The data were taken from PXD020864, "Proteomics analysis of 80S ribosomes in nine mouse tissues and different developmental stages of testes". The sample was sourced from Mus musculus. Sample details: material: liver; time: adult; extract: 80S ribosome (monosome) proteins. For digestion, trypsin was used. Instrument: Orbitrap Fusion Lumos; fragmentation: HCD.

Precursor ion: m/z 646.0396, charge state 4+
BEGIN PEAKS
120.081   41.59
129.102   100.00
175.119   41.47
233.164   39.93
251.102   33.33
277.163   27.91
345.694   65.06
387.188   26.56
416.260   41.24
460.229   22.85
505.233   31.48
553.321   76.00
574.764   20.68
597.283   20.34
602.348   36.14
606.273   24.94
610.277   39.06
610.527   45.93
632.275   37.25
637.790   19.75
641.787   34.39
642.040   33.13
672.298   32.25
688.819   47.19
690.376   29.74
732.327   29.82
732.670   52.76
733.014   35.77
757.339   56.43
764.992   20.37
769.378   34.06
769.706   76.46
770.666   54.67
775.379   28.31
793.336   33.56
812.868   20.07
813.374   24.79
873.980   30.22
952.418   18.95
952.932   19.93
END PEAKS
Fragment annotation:
* 175.119 = y1 +R
* 416.260 = y3 +QL
* 553.321 = y4 +H
* 277.163 = y4^2
* 690.376 = y5 +H
* 345.694 = y5^2
* 460.229 = y7^2 +ND
* 574.764 = y9^2 +ND
* 632.275 = y10^2 +D
* 688.819 = y11^2 +L
* 757.339 = y12^2 +H
* 505.233 = y12^3
* 952.418 = y15^2 +DFQ
* 732.327 = y17^3 +YQ
* 770.666 = y18^3 +D
* 813.374 = y19^3 +K
* 610.277 = y19^4
* 387.188 = b3 +[Acetyl]-TKD
* 793.336 = b6 +YQD
* 812.868 = y13-17^2
* 641.787 = precursor-17^4
* 120.081 = imm(F)
* 610.527 = y19^4+i
* 642.040 = precursor-17^4+i
Peptide matches:
* [Acetyl]-TKDYQDFQHLDNDNDHHQLR (prob. 99%)
Monoisotopic mass: 2580.1378 Da; Precursor error: -3.3 ppm; Protein: Asialoglycoprotein receptor 1 (Asgr1, P34927); Organism: Mus musculus; Neutral mass: 2580.129 Da